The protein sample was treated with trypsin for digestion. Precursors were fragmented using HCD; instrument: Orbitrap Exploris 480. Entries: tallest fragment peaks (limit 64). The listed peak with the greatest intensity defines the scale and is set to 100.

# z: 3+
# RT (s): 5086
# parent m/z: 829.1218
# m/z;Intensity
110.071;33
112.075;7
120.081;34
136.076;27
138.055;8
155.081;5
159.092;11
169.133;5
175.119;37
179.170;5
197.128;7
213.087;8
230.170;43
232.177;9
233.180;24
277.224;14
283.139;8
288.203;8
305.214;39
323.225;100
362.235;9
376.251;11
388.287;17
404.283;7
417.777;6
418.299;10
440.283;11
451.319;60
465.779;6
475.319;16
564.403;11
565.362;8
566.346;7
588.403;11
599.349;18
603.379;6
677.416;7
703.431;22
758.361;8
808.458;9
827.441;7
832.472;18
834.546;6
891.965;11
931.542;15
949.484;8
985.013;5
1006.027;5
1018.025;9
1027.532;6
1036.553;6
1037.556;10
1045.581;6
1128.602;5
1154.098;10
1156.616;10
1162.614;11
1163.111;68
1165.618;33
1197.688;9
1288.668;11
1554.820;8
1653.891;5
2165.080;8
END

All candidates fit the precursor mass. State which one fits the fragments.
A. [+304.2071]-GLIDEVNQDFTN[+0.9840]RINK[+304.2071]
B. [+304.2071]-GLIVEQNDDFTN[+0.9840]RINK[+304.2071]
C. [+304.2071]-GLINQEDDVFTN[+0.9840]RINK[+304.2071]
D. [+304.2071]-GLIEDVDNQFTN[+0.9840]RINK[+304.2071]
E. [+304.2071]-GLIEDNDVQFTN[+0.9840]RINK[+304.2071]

A = [+304.2071]-GLIDEVNQDFTN[+0.9840]RINK[+304.2071]. b and y ion matches: 21 for A, 13 for B, 13 for C, 18 for D and 16 for E.

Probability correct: 0.95
Assigned peaks: 120.081 imm. F; 305.214 intact tag; 362.235 b1; 417.777 y4(2+); 451.319 y1; 475.319 b2; 565.362 y2; 588.403 b3; 599.349 y7(2+); 703.431 b4; 827.441 y11(2+); 832.472 b5; 834.546 y4; 891.965 y12(2+); 931.542 b6; 949.484 y13(2+); 1006.027 y14(2+); 1018.025 b15(2+); 1045.581 b7; 1156.616 b8-17; 1197.688 y7; 1288.668 b9; 1554.820 y10; 1653.891 y11